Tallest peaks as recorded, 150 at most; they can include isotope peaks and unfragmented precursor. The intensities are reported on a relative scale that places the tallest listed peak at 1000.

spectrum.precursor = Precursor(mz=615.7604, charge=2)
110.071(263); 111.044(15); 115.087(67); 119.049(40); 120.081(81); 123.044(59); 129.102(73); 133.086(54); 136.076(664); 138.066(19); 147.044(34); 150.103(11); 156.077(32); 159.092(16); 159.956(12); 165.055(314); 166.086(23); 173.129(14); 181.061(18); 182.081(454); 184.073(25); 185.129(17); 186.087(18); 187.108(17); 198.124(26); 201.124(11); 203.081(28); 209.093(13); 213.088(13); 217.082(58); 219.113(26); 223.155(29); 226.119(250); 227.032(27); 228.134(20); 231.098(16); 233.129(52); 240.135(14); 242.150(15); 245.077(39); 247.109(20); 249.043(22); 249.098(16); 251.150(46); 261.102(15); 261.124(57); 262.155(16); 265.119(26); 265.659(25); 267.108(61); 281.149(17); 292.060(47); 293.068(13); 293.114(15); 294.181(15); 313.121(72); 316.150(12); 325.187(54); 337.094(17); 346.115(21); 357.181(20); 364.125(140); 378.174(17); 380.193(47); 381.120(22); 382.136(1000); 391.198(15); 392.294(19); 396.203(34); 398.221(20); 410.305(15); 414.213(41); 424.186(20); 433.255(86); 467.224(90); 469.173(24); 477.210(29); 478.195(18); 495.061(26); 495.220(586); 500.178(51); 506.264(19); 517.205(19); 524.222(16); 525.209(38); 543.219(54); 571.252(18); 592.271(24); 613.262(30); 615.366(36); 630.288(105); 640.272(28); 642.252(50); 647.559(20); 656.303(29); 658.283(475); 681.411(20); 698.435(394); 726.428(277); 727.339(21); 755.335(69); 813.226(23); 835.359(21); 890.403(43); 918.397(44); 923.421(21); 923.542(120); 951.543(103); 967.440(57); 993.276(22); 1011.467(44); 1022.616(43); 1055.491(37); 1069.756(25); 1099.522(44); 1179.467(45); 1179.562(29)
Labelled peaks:
- immonium H, 110.071
- immonium Y, 136.076
- y1, 182.081
- a2, 217.082
- int HI-CO, 223.155
- int YP-CO, 233.129
- b2, 245.077
- int EH-H2O, 249.098
- int HI, 251.150
- int YP, 261.124
- int EH, 267.108
- y2, 313.121
- b3-H2O, 364.125
- b6++, 378.174
- int EHI, 380.193
- b3, 382.136
- int HIY, 414.213
- int YPY, 424.186
- a4, 467.224
- b4-H2O, 477.210
- b4, 495.220
- a5, 630.288
- b5-H2O, 640.272
- b5, 658.283
- a6, 727.339
- b6, 755.335
- a7, 890.403
- b7, 918.397
What it could be:
  DEHIYPYMY [0.99]
Mods: none
Calculated mass: 1229.5063 Da
Precursor error: -0.1 ppm
Cleavages seen: 7 of 8
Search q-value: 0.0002
Order not fixed by the main ion series: D1-E2
Further peaks fit a co-eluting peptide: RLYPPVPQVY/2 at m/z 616.35, with y2 281.149, b3 433.255, y4 506.264, b6 726.428, b8 951.543

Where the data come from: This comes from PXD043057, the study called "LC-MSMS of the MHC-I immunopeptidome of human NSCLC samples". organism=Homo sapiens. Sample conditions: material: lung tumor tissue; clinical group: non-small cell lung carcinoma; extract: MHC class I immunoprecipitation (W6/32), eluted peptides. Protease treatment was omitted before the peptides were measured. Spectra from orbitrap.